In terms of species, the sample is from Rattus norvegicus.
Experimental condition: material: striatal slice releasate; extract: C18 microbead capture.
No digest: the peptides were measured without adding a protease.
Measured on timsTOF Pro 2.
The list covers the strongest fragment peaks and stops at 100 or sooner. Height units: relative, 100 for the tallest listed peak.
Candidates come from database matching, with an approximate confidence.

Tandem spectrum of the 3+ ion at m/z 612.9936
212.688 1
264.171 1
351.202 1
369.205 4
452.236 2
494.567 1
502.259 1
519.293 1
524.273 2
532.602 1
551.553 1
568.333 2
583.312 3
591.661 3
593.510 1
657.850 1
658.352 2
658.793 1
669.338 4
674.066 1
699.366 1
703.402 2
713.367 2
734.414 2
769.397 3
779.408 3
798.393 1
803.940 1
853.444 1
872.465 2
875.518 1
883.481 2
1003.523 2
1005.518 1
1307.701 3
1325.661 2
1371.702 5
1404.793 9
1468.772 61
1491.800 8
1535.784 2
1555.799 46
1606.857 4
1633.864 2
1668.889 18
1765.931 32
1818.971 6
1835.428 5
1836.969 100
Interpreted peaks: y(8) (1003.523); y(8)(2+) (502.259); y(11)(2+) (657.850); y(12) (1371.702); y(13) (1468.772); y(14) (1555.799); y(15) (1668.889); y(16) (1765.931); y(16)(2+) (883.481); b(4) (369.205); b(14) (1491.800); b(15) (1606.857); b(15)(2+) (803.940); b(16)(2+) (853.444); y(14)-18(2+) (769.397); b(3)-18 (264.171); b(4)-18 (351.202); prec-64(3+) (591.661); prec (1836.969); y(11)(2+) isotope (658.352)
Candidate peptides:
1. APISPGPLTPM[+15.9949]REKDVL - 99%
Monoisotopic mass: 1835.9815 Da; Matched intensity: 81%; Species: Rattus norvegicus; Measured neutral mass: 1835.959 Da